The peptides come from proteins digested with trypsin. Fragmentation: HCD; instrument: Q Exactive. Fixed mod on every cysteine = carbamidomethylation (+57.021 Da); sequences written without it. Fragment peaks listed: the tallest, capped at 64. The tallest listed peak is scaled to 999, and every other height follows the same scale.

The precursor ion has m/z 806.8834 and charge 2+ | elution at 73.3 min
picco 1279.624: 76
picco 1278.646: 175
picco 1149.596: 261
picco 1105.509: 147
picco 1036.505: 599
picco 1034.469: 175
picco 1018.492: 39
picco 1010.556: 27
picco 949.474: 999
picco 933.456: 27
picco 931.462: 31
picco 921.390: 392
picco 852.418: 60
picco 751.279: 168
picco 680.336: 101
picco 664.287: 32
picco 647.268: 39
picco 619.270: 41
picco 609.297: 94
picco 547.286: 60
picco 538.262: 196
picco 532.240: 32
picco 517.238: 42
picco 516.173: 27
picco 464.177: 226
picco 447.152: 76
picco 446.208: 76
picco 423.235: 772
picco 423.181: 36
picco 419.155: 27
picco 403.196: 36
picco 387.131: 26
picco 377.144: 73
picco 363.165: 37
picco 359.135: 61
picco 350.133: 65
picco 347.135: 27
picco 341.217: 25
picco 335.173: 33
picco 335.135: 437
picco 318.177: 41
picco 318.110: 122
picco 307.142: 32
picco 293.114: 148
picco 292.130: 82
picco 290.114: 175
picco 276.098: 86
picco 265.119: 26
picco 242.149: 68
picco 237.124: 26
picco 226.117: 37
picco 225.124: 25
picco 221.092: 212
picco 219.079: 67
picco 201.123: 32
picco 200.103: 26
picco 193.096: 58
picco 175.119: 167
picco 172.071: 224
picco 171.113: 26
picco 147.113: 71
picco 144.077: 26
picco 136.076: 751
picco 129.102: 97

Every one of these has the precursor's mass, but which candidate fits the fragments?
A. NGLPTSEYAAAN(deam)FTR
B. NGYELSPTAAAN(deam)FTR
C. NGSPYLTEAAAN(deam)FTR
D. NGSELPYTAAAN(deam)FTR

B

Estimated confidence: firm, 99%
Peaks accounted for:
136.076: immonium Y
144.077: a(2)
172.071: b(2)
175.119: y(1)
193.096: int. GY-CO
201.123: int. LS
221.092: int. GY
265.119: int. YE-CO
293.114: int. YE
307.142: a(3)
318.110: b(3)-NH3
335.135: b(3)
350.133: int. GYE
423.235: y(3)
447.152: b(4)-NH3
464.177: b(4)
538.262: y(4)
609.297: y(5)
647.268: b(6)-NH3
664.287: b(6)
680.336: y(6)
852.418: y(8)
931.462: y(9)-H2O
949.474: y(9)
1018.492: y(10)-H2O
1036.505: y(10)
1149.596: y(11)